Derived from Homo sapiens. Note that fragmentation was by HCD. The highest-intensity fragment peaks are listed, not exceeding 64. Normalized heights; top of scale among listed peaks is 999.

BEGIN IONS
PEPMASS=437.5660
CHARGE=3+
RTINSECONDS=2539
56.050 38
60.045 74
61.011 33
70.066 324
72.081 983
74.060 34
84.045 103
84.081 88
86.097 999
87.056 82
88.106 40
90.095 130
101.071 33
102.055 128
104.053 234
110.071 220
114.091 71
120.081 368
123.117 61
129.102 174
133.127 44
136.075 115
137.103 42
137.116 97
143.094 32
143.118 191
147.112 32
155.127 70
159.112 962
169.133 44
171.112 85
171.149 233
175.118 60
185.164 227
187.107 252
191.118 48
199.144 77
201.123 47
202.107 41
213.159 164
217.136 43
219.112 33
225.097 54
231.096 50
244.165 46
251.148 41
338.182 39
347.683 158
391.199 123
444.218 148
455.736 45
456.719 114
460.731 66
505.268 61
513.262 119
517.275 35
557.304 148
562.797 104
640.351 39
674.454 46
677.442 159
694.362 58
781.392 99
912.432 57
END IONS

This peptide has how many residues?
Peptide length = 12 residues.

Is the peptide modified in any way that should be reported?
No, none.

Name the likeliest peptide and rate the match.
SVVLMSHLGRPD
Certainty: 0.99

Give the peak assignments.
{"a1": 60.05, "imm(P)": 70.07, "imm(V)": 72.08, "imm(L/I)": 86.10, "imm(M)": 104.05, "imm(H)": 110.07, "int. LG-CO": 143.12, "a2": 159.11, "int. LG": 171.11, "int. VV-CO": 171.15, "int. VL-CO": 185.16, "b2": 187.11, "int. VV": 199.14, "int. VL": 213.16, "int. SH": 225.10, "y2": 231.10, "int. HL": 251.15, "int. SHL": 338.18, "y6++": 347.68, "y7++": 391.20, "y4": 444.22, "y8++": 456.72, "y9++": 513.26, "y5": 557.30, "y10++": 562.80, "y6": 694.36, "y7": 781.39, "y8": 912.43}

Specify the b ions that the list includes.
b2.

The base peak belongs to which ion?
The peak at m/z 86.097 belongs to imm(L/I), i.e. the immonium ion of leucine or isoleucine.

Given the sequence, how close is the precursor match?
Against the calculated m/z of 437.5677, the error is -3.9 ppm.

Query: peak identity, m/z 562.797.
mz=562.797; ion=y10++; description=the last 10 residues (VLMSHLGRPD), charge 2+